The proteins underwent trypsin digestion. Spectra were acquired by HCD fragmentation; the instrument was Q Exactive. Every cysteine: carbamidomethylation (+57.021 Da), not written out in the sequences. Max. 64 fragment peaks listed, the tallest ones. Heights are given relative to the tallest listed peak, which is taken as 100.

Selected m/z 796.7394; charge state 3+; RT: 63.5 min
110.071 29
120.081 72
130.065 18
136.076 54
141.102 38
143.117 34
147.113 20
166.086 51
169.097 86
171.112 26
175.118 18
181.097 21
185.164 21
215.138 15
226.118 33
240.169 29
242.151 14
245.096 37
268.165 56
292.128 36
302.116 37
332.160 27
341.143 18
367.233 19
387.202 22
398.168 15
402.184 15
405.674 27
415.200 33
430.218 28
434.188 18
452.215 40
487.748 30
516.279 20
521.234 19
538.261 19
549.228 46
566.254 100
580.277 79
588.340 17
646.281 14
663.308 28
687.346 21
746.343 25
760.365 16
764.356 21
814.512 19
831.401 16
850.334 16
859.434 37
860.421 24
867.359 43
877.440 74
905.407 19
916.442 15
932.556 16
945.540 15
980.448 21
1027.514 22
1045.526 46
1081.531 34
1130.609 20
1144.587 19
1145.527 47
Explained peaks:
  120.08 immonium F
  136.08 immonium Y
  166.09 y1
  226.12 int PAG
  268.17 int PAV
  292.13 b2
  302.12 int PM[Oxidation]G
  341.14 int PEN
  367.23 int PAVV
  398.17 int GPEN
  415.20 int PM[Oxidation]GL
  452.22 int PAGPE
  516.28 y5-CH4SO
  566.25 int PAGPEN
  580.28 y5
  646.28 b6-NH3
  663.31 b6
  746.34 b7-H2O
  764.36 b7
  859.43 b8-H2O
  860.42 b8-NH3
  877.44 b8
  1027.51 b10-H2O
  1045.53 b10
  1081.53 y11-CH4SO
  1144.59 b11
  1145.53 y11
Likeliest peptide: YQSQGVTLPAVVPAGPENPM[Oxidation]GLF (0.85)
Mods: oxidation on M20
Chemical formula: C108H166N26O33S
Calculated mass: 2387.1831 Da
Mass error: +5.5 ppm
Explained intensity: 54%
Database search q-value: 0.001
Precursor neutral mass: 2387.196 Da
Specificity: one end was not made by the enzyme
Stretches of unproven order: Y1-Q2, S3-V6, P9-A10, P13-N18, P19-L22